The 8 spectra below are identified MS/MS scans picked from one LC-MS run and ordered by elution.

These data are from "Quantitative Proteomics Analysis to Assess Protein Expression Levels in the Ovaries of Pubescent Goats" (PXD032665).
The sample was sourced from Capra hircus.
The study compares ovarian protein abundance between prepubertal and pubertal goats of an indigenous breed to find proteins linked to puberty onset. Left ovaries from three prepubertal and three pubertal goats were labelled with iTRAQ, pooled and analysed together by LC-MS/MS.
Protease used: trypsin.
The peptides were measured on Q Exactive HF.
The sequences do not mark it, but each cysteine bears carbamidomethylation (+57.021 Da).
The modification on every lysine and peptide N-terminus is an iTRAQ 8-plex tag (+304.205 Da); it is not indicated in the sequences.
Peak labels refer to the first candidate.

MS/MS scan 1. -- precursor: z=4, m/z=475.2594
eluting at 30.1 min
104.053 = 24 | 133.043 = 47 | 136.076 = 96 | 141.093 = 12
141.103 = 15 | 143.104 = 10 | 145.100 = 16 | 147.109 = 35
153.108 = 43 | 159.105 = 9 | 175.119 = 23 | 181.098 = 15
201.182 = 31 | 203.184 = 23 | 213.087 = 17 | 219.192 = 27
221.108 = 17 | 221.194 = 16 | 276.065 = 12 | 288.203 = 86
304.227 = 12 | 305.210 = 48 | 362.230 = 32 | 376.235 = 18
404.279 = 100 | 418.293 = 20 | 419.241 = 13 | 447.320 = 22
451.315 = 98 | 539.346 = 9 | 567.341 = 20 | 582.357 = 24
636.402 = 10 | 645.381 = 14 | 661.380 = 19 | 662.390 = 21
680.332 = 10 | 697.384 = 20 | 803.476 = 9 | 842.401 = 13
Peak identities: 133.043 imm C(cam) | 305.210 cleaved tag | 451.315 y1 | 636.402 y4 | 680.332 b3
Possible peptides:
1) NCTIVSPDAGGAK - 90%
PTMs: only the fixed ones | Calculated mass: 1897.0189 Da | Error: -5.5 ppm | Intensity explained: 19% | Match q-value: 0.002 | Precursor neutral mass: 1897.008 Da | Residues the ladder does not order: N1-T3, I4-A9, G10-A12

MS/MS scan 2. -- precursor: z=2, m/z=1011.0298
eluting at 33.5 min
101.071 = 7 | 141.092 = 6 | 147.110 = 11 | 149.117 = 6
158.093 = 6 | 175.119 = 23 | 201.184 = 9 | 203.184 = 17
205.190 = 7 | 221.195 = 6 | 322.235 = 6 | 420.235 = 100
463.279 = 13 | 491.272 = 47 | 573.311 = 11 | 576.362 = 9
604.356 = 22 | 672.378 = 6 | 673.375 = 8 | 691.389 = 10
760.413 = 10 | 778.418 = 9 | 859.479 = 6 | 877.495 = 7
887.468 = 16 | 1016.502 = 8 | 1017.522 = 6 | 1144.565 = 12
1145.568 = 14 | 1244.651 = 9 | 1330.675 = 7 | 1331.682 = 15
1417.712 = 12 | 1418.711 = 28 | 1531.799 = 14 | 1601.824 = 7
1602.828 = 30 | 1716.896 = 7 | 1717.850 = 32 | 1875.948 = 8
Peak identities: 101.071 imm Q | 158.093 y1-NH3 | 175.119 y1 | 420.235 b1 | 463.279 a2 | 491.272 b2 | 573.311 y5 | 576.362 a3 | 604.356 b3 | 672.378 y6 | 673.375 b4-H2O | 691.389 b4 | 760.413 b5-H2O | 778.418 b5 | 859.479 b6-H2O | 877.495 b6 | 887.468 y8 | 1016.502 y9 | 1144.565 y10 | 1145.568 y10 iso1 | 1330.675 y12 | 1331.682 b10-H2O | 1417.712 y13 | 1601.824 y15
Possible peptides:
1) DALSSVQESQVAQQAR - 99%
PTMs: only the fixed ones | Calculated mass: 2020.0492 Da | Error: -2.1 ppm | Intensity explained: 66% | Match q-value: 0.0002 | Precursor neutral mass: 2020.045 Da | Residues the ladder does not order: S9-Q10, A12-A15

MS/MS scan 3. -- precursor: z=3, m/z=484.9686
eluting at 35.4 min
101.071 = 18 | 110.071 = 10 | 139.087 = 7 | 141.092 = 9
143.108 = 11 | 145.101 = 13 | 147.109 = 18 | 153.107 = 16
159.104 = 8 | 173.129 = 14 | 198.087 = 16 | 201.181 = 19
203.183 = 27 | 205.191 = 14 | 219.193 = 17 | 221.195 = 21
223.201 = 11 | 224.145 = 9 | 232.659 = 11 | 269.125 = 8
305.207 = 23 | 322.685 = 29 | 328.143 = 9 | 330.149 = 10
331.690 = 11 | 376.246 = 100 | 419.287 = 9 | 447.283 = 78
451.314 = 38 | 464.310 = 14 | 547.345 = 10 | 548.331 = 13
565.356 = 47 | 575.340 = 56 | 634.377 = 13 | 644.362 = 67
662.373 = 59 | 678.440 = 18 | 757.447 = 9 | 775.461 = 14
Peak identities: 101.071 imm Q | 305.207 cleaved tag | 376.246 b1 | 419.287 a2 | 447.283 b2 | 451.314 y1 | 547.345 a3 | 548.331 y2-NH3 | 565.356 y2 | 575.340 b3 | 634.377 a4 | 644.362 b4-H2O | 662.373 b4 | 678.440 y3 | 757.447 b5-H2O | 775.461 b5
Possible peptides:
1) AAQSLLNK - 99%
PTMs: only the fixed ones | Calculated mass: 1451.8921 Da | Error: -5.6 ppm | Intensity explained: 63% | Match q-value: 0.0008 | Precursor neutral mass: 1451.884 Da | Residues the ladder does not order: none

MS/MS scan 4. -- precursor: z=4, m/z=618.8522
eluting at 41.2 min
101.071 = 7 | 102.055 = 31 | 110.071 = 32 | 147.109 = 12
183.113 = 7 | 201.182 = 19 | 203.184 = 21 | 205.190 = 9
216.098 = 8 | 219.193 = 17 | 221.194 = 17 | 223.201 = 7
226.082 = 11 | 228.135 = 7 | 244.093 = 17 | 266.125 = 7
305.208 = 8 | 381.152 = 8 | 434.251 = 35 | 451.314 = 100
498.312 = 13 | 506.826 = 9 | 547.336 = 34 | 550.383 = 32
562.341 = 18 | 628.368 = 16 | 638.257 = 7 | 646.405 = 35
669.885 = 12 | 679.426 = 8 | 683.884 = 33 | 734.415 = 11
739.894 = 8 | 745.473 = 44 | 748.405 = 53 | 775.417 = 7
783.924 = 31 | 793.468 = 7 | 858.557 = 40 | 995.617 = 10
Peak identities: 101.071 imm Q | 102.055 imm E | 110.071 imm H | 216.098 int. QD-CO | 228.135 int. LN | 244.093 int. QD | 266.125 int. HQ | 381.152 int. HQD | 434.251 b1 | 451.314 y1 | 498.312 b6++ | 547.336 b2 | 550.383 y2 | 562.341 b7++ | 646.405 b3 | 679.426 y3 | 683.884 b9++ | 739.894 b10-NH3++ | 745.473 b4 | 748.405 b10++ | 775.417 b11-NH3++ | 783.924 b11++ | 793.468 y4 | 858.557 b5 | 995.617 b6
Possible peptides:
1) EIVVIHQDQEALNEVK - 99%
PTMs: only the fixed ones | Calculated mass: 2471.3845 Da | Error: -1.9 ppm | Intensity explained: 77% | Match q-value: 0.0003 | Precursor neutral mass: 2471.380 Da | Residues the ladder does not order: D8-Q9

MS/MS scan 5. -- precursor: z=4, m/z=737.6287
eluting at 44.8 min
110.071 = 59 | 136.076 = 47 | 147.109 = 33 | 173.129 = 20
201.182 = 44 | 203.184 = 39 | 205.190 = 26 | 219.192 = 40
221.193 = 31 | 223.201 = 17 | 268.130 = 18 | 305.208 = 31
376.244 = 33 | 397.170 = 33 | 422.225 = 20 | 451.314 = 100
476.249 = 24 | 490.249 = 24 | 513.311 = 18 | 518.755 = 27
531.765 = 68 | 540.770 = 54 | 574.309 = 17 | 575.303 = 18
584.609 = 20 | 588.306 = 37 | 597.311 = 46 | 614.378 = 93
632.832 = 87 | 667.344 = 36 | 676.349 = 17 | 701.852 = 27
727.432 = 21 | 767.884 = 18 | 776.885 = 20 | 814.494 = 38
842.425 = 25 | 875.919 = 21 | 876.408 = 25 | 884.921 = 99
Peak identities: 110.071 imm H | 136.076 imm Y | 376.244 b1 | 422.225 b9+++ | 451.314 y1 | 490.249 b6++ | 513.311 b2 | 531.765 b7-H2O++ | 540.770 b7++ | 588.306 b8-H2O++ | 597.311 b8++ | 614.378 y2 | 632.832 b9++ | 667.344 b10-H2O++ | 676.349 b10++ | 767.884 b12-H2O++ | 776.885 b12++ | 814.494 y4 | 842.425 b5 | 875.919 b14-H2O++ | 876.408 b14-NH3++ | 884.921 b14++
Possible peptides:
1) AHVDDHTLASSNTDFAFSLYK - 99%
PTMs: only the fixed ones | Calculated mass: 2946.4973 Da | Error: -3.9 ppm | Intensity explained: 67% | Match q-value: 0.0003 | Precursor neutral mass: 2946.486 Da | Residues the ladder does not order: V3-D5, S11-N12, T13-D14, F15-F17, S18-L19

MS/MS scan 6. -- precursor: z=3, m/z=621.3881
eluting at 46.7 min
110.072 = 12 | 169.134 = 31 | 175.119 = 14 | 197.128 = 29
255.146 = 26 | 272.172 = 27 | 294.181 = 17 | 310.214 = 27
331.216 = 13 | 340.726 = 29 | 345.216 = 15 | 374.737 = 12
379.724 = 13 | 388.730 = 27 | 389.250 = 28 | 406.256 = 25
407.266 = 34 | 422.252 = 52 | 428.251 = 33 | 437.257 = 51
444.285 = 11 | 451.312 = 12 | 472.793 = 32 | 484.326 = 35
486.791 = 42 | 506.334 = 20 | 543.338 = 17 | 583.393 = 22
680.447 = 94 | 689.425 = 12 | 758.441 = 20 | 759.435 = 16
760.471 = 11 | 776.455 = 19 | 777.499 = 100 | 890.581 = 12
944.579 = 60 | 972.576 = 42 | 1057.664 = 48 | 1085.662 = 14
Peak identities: 169.134 int. PV-CO | 175.119 y1 | 197.128 int. PV | 255.146 y2-NH3 | 272.172 y2 | 294.181 int. PPV | 310.214 int. PVL | 340.726 y6++ | 345.216 b3++ | 379.724 b4-H2O++ | 388.730 b4++ | 389.250 y7++ | 407.266 int. PVLP | 428.251 b5-H2O++ | 437.257 b5++ | 484.326 y4 | 486.791 b6++ | 506.334 int. PPVLV | 543.338 b7++ | 583.393 y5 | 680.447 y6 | 689.425 b3 | 758.441 b4-H2O | 759.435 b4-NH3 | 760.471 y7-NH3 | 776.455 b4 | 777.499 y7 | 890.581 y8 | 944.579 a6 | 972.576 b6 | 1057.664 a7 | 1085.662 b7
Possible peptides:
1) RVESPVLPPVLVPR - 99%
PTMs: only the fixed ones | Calculated mass: 1861.1456 Da | Error: -1.7 ppm | Intensity explained: 85% | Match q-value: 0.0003 | Precursor neutral mass: 1861.142 Da | Residues the ladder does not order: R1-E3, L11-V12

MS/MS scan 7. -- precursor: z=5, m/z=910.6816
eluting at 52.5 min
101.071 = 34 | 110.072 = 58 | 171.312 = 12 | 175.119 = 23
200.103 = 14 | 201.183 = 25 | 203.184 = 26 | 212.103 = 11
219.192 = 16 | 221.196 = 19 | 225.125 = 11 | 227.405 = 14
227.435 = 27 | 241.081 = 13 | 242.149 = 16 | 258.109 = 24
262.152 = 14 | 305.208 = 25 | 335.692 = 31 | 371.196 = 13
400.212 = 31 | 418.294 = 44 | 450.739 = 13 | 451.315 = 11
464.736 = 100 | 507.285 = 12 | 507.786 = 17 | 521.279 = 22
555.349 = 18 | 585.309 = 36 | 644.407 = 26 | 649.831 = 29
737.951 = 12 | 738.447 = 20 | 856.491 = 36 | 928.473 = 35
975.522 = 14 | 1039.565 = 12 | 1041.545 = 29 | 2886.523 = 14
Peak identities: 101.071 imm Q | 110.072 imm H | 175.119 y1 | 200.103 int. QA | 242.149 int. IQ | 258.109 int. QE | 335.692 b3++ | 400.212 b4++ | 418.294 b1 | 464.736 b5++ | 521.279 b6++ | 555.349 b2 | 585.309 b7++ | 644.407 y6 | 649.831 b8++ | 737.951 y11++ | 738.447 y11++ iso1 | 856.491 y8 | 928.473 b5 | 1041.545 b6
Possible peptides:
1) LHDEEIQELQAQIQEQHVQIDMDVSKPDLTAALR - 90%
PTMs: only the fixed ones | Calculated mass: 4548.3744 Da | Error: -0.6 ppm | Intensity explained: 67% | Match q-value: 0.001 | Precursor neutral mass: 4548.372 Da | Residues the ladder does not order: L9-D23, V24-K26, P27-D28, L29-L33

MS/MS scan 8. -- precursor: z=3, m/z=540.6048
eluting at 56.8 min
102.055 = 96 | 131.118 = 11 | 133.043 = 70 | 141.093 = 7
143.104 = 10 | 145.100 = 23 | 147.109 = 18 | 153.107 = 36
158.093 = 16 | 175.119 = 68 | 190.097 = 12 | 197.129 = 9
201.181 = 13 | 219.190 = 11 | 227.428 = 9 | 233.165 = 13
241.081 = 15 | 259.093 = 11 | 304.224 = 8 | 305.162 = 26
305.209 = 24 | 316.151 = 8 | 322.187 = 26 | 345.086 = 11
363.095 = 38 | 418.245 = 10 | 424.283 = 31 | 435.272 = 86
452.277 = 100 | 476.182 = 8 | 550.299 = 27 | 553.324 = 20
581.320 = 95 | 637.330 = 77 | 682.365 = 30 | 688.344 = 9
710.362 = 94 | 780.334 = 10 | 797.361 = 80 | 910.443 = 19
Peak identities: 102.055 imm E | 133.043 imm C(cam) | 158.093 y1-NH3 | 175.119 y1 | 241.081 int. EE-H2O | 259.093 int. EE | 305.162 y2-NH3 | 305.209 cleaved tag | 316.151 int. SDL | 322.187 y2 | 345.086 int. CSD-H2O | 363.095 int. CSD | 418.245 y3-NH3 | 424.283 a1 | 435.272 y3 | 452.277 b1 | 476.182 int. LCSD | 550.299 y4 | 553.324 a2 | 581.320 b2 | 637.330 y5 | 682.365 a3 | 710.362 b3 | 780.334 y6-NH3 | 797.361 y6 | 910.443 y7
Possible peptides:
1) FEELCSDLFR - 99%
PTMs: only the fixed ones | Calculated mass: 1618.7968 Da | Error: -2.6 ppm | Intensity explained: 85% | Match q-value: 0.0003 | Precursor neutral mass: 1618.793 Da | Residues the ladder does not order: none